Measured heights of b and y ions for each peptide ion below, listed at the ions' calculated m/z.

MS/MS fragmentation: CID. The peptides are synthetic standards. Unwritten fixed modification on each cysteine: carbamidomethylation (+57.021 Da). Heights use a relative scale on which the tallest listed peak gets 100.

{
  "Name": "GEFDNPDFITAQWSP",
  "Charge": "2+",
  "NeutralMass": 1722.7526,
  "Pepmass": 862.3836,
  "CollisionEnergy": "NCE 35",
  "mzs": [334.140, 389.182, 449.167, 517.241, 563.210, 588.278, 660.262, 689.325, 775.289, 802.409, 922.358, 949.478, 1035.442, 1064.505, 1136.490, 1161.557, 1207.527, 1275.600, 1335.585, 1390.627, 1521.664, 1537.696, 1608.697],
  "intensities": [4, 8, 6, 16, 27, 10, 8, 69, 8, 36, 35, 8, 100, 3, 18, 55, 25, 7, 16, 3, 45, 2, 28],
  "annotation": ["b3", "y3", "b4", "y4", "b5", "y5", "b6", "y6", "b7", "y7", "b8", "y8", "b9", "y9", "b10", "y10", "b11", "y11", "b12", "y12", "b13", "y13", "b14"]
}

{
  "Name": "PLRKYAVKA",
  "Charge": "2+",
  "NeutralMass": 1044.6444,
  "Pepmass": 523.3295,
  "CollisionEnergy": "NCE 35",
  "mzs": [218.150, 317.218, 367.245, 414.758, 478.806, 495.340, 658.404, 679.414, 729.441, 828.509],
  "intensities": [6, 2, 1, 14, 100, 2, 3, 1, 7, 44],
  "annotation": ["y2", "y3", "b3", "b7++", "b8++", "b4", "b5", "y6", "b6", "b7"]
}

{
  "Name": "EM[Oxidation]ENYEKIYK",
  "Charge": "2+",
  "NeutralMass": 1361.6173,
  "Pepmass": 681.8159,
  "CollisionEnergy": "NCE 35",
  "mzs": [277.085, 310.176, 340.703, 406.128, 422.234, 423.260, 479.256, 520.171, 527.232, 543.777, 551.355, 608.763, 617.295, 812.277, 843.461, 940.372, 957.504, 1053.456, 1086.547, 1216.519],
  "intensities": [14, 100, 1, 8, 11, 71, 12, 5, 3, 22, 63, 6, 48, 4, 2, 18, 100, 29, 97, 24],
  "annotation": ["b2", "y2", "y5++", "b3", "y6++", "y3", "y7++", "b4", "b8++", "y8++", "y4", "b9++", "y9++", "b6", "y6", "b7", "y7", "b8", "y8", "b9"]
}

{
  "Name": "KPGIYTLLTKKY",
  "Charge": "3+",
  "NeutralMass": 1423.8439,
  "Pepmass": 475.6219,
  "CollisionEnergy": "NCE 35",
  "mzs": [182.081, 226.155, 270.163, 283.176, 310.176, 326.705, 383.247, 387.231, 396.261, 433.771, 438.271, 443.773, 515.303, 539.319, 558.345, 559.324, 571.845, 600.355, 622.392, 648.882, 652.403, 660.372, 765.487, 773.456, 866.535, 987.587],
  "intensities": [2, 4, 3, 6, 5, 9, 5, 1, 2, 4, 4, 2, 2, 15, 9, 4, 2, 10, 14, 100, 15, 6, 2, 7, 1, 2],
  "annotation": ["y1", "b2", "y4++", "b3", "y2", "y5++", "y6++", "b7++", "b4", "y7++", "y3", "b8++", "y8++", "y4", "b10++", "b5", "y9++", "y10++", "b11++", "y11++", "y5", "b6", "y6", "b7", "y7", "b9"]
}

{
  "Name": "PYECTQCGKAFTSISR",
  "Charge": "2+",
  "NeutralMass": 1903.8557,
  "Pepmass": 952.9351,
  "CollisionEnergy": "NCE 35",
  "mzs": [375.235, 390.166, 455.261, 462.267, 483.772, 550.197, 563.315, 627.817, 651.244, 671.781, 678.340, 710.383, 722.305, 758.356, 765.821, 779.303, 781.420, 822.877, 865.879, 904.409, 909.515, 939.333, 966.537, 996.355, 1124.450, 1126.567, 1195.487, 1254.626, 1342.555, 1355.674, 1443.603, 1515.704, 1530.635, 1643.719, 1644.747, 1730.751],
  "intensities": [5, 17, 2, 17, 5, 13, 40, 3, 8, 3, 3, 65, 3, 43, 2, 12, 100, 85, 5, 43, 50, 12, 55, 3, 32, 72, 28, 42, 27, 40, 17, 20, 5, 12, 10, 15],
  "annotation": ["y3", "b3", "y8++", "y4", "y9++", "b4", "y5", "y11++", "b5", "b11++", "y12++", "y6", "b12++", "y13++", "b13++", "b6", "y7", "y14++", "b15++", "y15++", "y8", "b7", "y9", "b8", "b9", "y10", "b10", "y11", "b11", "y12", "b12", "y13", "b13", "b14", "y14", "b15"]
}

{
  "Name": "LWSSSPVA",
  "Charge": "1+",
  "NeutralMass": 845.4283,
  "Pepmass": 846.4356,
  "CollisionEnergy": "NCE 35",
  "mzs": [286.176, 300.171, 373.208, 387.203, 460.240, 474.235, 547.272, 561.267, 658.320, 733.352, 757.388],
  "intensities": [56, 9, 27, 15, 12, 3, 40, 100, 10, 6, 93],
  "annotation": ["y3", "b2", "y4", "b3", "y5", "b4", "y6", "b5", "b6", "y7", "b7"]
}

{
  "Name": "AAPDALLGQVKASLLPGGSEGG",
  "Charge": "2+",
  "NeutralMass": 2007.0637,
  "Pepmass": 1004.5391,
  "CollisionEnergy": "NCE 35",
  "mzs": [539.282, 560.231, 652.366, 673.315, 709.388, 786.399, 837.446, 873.431, 873.991, 933.502, 936.515, 938.512, 944.468, 967.023, 1064.610, 1072.563, 1135.647, 1171.632, 1222.679, 1299.690, 1335.763, 1356.712, 1448.847, 1469.796],
  "intensities": [3, 100, 6, 27, 2, 3, 5, 3, 3, 18, 17, 5, 4, 2, 2, 14, 5, 7, 6, 3, 21, 13, 88, 3],
  "annotation": ["b6", "y7", "b7", "y8", "b8", "y9", "b9", "y10", "b19++", "y20++", "b10", "b20++", "y11", "b21++", "b11", "y12", "b12", "y13", "b13", "y14", "b14", "y15", "b15", "y16"]
}

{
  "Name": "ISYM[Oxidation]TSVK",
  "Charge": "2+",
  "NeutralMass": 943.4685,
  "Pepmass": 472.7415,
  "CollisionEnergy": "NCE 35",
  "mzs": [147.113, 201.123, 246.181, 333.213, 364.187, 372.683, 416.199, 434.261, 511.222, 581.296, 612.270, 699.302, 744.360, 798.370, 831.392],
  "intensities": [4, 25, 6, 4, 4, 26, 11, 11, 4, 15, 2, 2, 100, 7, 59],
  "annotation": ["y1", "b2", "y2", "y3", "b3", "y6++", "y7++", "y4", "b4", "y5", "b5", "b6", "y6", "b7", "y7"]
}